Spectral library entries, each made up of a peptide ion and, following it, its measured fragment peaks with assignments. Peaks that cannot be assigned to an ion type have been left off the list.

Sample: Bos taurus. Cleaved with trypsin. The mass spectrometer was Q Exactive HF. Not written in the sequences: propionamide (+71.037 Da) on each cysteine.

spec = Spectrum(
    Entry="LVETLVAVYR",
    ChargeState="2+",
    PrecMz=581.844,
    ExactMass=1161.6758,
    msms=[(84.045, 700, "immonium E-H2O"), (86.097, 9999, "immonium L/I"), (102.055, 693, "immonium E"), (136.076, 1869, "immonium Y"), (175.119, 1391, "y1"), (185.165, 5673, "a2"), (187.144, 595, "internal-TL-CO"), (213.160, 1998, "b2"), (215.140, 513, "internal-TL"), (508.285, 999, "y4"), (607.356, 1991, "y5"), (720.433, 793, "y6"), (821.491, 1418, "y7"), (950.529, 3830, "y8")]
)
Confidence: near certain

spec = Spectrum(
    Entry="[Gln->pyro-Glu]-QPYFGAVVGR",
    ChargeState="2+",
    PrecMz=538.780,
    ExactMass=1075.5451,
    msms=[(112.087, 133, "immonium R-NH3"), (120.081, 2563, "immonium F"), (136.076, 9999, "immonium Y"), (158.092, 204, "y1-NH3"), (175.119, 878, "y1"), (181.097, 864, "a2"), (205.097, 150, "internal-FG"), (209.092, 1816, "b2"), (215.113, 311, "y2-NH3"), (228.134, 358, "internal-GAV"), (232.140, 2373, "y2"), (276.133, 185, "internal-FGA"), (283.144, 3669, "internal-YF-CO"), (311.139, 517, "internal-YF"), (314.182, 357, "y3-NH3"), (327.202, 214, "internal-GAVV"), (331.209, 2617, "y3"), (344.161, 1026, "a3"), (368.160, 666, "internal-YFG"), (372.154, 677, "b3"), (375.203, 181, "internal-FGAV"), (430.277, 2593, "y4"), (491.228, 833, "a4"), (501.315, 1516, "y5"), (519.222, 673, "b4"), (541.306, 179, "y6-NH3"), (548.249, 189, "a5"), (558.335, 9677, "y6"), (576.244, 2002, "b5"), (647.277, 432, "b6"), (705.404, 2314, "y7"), (868.465, 969, "y8")]
)
Confidence: near certain

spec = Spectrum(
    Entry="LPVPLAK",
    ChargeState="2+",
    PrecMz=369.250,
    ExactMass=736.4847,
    msms=[(70.066, 2998, "immonium P"), (72.081, 1245, "immonium V"), (84.081, 631, "immonium K-NH3"), (86.097, 9999, "immonium L/I"), (129.102, 928, "y1-H2O"), (130.086, 366, "y1-NH3"), (147.113, 829, "y1"), (157.133, 217, "internal-LA-CO"), (169.134, 3349, "internal-PV-CO"), (183.149, 1135, "a2"), (185.129, 159, "internal-LA"), (197.128, 2247, "internal-PV"), (211.144, 1359, "b2"), (214.647, 328, "y4++"), (218.150, 999, "y2"), (282.181, 1012, "internal-PLA"), (310.212, 157, "b3"), (312.707, 4504, "y6++"), (331.232, 259, "y3"), (381.248, 175, "internal-VPLA"), (407.264, 264, "b4"), (410.277, 220, "y4-H2O"), (428.287, 7680, "y4"), (478.301, 346, "internal-PVPLA"), (527.352, 812, "y5"), (624.407, 1982, "y6")]
)
Confidence: near certain

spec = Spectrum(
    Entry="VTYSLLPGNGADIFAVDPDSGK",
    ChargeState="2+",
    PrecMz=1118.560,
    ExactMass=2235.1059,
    msms=[(201.123, 1000, "b2"), (291.166, 1063, "y3"), (314.207, 1039, "internal-SLL"), (346.176, 1784, "b3-H2O"), (364.186, 913, "b3"), (433.207, 891, "b4-H2O"), (447.221, 2279, "internal-ADIF"), (451.215, 930, "b4"), (465.232, 839, "internal-TYSL"), (503.245, 5190, "y5"), (512.208, 1477, "internal-PGNGAD"), (546.290, 2264, "b5-H2O"), (564.303, 918, "b5"), (618.271, 2130, "y6"), (659.373, 1210, "b6-H2O"), (717.335, 842, "y7"), (780.369, 1204, "y16++"), (788.377, 1236, "y8"), (836.909, 814, "y17++"), (935.446, 1898, "y9"), (1048.526, 1141, "y10"), (1163.550, 739, "y11"), (1559.732, 9999, "y16"), (1672.813, 806, "y17")]
)
Confidence: near certain